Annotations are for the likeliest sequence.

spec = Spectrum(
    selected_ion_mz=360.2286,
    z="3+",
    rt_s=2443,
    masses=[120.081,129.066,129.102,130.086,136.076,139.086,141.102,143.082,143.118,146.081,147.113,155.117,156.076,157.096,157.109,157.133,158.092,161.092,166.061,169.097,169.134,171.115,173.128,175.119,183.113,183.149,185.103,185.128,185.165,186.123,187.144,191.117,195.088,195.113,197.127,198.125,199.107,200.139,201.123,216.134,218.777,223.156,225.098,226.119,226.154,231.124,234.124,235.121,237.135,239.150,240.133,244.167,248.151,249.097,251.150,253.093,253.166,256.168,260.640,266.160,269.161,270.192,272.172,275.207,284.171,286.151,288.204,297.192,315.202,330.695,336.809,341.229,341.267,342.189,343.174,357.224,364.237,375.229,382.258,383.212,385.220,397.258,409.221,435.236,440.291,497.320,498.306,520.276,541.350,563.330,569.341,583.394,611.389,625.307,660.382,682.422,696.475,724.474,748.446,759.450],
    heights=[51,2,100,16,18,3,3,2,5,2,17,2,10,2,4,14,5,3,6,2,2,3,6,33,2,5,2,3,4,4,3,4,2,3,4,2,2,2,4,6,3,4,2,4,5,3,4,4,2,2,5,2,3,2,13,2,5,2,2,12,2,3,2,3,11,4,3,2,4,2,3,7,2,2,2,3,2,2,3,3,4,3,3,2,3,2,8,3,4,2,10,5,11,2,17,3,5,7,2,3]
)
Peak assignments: 147.113 = y1 +K; 284.171 = y2 +H; 397.258 = y3 +I; 185.128 = b2 +AI; 341.229 = b3 +R; 569.341 = b5 +VE; 682.422 = b6 +L; 129.102 = y1-H2O; 130.086 = y1-NH3; 266.160 = y2-H2O; 157.133 = a2
Proposed sequence: AIRVELIHK, probability 90%
Formula: C49H87N15O12
Theoretical neutral mass: 1077.6659 Da
Precursor error: -1.8 ppm
Intensity explained: 32%
Bond coverage: 6 of 8
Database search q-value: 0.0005

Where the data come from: The sample was digested using trypsin. Peptides were fragmented with HCD and the spectra were recorded on Q Exactive.